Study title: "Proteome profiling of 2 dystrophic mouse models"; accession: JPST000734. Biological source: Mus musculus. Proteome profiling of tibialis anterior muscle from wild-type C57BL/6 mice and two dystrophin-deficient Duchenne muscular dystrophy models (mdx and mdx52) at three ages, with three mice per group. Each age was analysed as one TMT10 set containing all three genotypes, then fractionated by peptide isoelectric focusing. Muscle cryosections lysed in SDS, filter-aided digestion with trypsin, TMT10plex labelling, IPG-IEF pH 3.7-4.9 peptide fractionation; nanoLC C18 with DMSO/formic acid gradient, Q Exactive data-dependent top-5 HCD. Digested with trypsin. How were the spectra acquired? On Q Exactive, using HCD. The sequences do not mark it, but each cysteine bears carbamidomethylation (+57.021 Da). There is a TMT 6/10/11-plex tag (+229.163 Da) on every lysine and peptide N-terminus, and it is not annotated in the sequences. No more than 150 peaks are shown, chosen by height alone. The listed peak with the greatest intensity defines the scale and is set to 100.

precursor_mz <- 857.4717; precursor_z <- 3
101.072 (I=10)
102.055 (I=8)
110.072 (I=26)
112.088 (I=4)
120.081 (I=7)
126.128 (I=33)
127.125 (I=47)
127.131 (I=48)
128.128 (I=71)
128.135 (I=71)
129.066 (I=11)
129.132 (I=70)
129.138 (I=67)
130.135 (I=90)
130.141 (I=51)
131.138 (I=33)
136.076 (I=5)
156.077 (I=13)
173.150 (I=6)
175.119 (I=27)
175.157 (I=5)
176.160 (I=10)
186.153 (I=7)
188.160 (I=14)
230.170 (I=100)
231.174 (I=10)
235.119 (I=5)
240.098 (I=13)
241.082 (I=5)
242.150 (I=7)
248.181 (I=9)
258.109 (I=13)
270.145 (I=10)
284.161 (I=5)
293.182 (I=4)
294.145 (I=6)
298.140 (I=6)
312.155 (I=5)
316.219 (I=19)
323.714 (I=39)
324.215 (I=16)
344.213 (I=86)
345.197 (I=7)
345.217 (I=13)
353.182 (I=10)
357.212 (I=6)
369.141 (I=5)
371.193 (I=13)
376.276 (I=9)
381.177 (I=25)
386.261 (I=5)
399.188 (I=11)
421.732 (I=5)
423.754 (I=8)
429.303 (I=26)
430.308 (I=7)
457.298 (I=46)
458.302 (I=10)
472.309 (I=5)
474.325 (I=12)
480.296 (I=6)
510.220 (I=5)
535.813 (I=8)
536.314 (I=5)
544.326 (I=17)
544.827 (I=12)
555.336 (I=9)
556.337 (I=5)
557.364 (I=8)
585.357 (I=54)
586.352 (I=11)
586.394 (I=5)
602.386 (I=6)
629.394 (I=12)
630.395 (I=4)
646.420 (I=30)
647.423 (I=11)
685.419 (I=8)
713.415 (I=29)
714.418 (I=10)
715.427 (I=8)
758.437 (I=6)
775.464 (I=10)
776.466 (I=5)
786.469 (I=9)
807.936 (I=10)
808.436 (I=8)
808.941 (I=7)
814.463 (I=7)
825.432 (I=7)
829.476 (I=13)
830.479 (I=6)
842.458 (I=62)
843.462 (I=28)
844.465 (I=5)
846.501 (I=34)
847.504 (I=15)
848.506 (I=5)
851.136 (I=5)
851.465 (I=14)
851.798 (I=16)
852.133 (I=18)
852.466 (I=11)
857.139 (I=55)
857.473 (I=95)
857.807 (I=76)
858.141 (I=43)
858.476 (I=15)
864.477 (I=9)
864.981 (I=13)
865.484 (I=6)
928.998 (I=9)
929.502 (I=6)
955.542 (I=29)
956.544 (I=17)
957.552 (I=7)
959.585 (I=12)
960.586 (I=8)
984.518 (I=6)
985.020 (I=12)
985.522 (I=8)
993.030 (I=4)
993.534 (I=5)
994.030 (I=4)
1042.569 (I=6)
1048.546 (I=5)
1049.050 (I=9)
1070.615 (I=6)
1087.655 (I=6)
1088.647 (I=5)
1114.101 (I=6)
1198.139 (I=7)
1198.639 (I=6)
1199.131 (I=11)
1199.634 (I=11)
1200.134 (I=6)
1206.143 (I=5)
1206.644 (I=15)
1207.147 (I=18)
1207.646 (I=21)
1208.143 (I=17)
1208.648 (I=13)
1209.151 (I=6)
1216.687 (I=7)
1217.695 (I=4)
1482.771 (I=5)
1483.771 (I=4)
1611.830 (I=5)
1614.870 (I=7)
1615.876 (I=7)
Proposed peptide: unidentified
Measured neutral mass: 2569.393 Da